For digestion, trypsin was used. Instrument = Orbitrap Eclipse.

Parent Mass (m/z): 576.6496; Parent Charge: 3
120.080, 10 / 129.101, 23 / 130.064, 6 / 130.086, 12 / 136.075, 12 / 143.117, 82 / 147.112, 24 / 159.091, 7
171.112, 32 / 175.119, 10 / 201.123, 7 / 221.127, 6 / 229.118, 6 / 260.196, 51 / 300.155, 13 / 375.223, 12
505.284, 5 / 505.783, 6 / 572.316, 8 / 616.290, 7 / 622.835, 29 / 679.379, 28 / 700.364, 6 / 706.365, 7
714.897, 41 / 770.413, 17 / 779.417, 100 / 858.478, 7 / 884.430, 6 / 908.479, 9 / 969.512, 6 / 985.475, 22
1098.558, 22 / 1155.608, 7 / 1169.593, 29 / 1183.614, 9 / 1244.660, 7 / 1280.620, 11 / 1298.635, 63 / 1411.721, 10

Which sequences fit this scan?
AVEALTERPTWVDLK
Est. probability: 99%

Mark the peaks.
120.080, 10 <none> / 129.101, 23 <y1-H2O> / 130.064, 6 <none> / 130.086, 12 <y1-NH3> / 136.075, 12 <none> / 143.117, 82 <a2> / 147.112, 24 <y1> / 159.091, 7 <imm W>
171.112, 32 <b2> / 175.119, 10 <none> / 201.123, 7 <int(VE-CO)> / 221.127, 6 <none> / 229.118, 6 <int(VE)> / 260.196, 51 <y2> / 300.155, 13 <b3> / 375.223, 12 <y3>
505.284, 5 <none> / 505.783, 6 <none> / 572.316, 8 <y9++> / 616.290, 7 <none> / 622.835, 29 <y10++> / 679.379, 28 <y11++> / 700.364, 6 <none> / 706.365, 7 <none>
714.897, 41 <y12++> / 770.413, 17 <y13-H2O++> / 779.417, 100 <y13++> / 858.478, 7 <y7> / 884.430, 6 <none> / 908.479, 9 <none> / 969.512, 6 <none> / 985.475, 22 <none>
1098.558, 22 <none> / 1155.608, 7 <none> / 1169.593, 29 <none> / 1183.614, 9 <none> / 1244.660, 7 <y10> / 1280.620, 11 <none> / 1298.635, 63 <none> / 1411.721, 10 <none>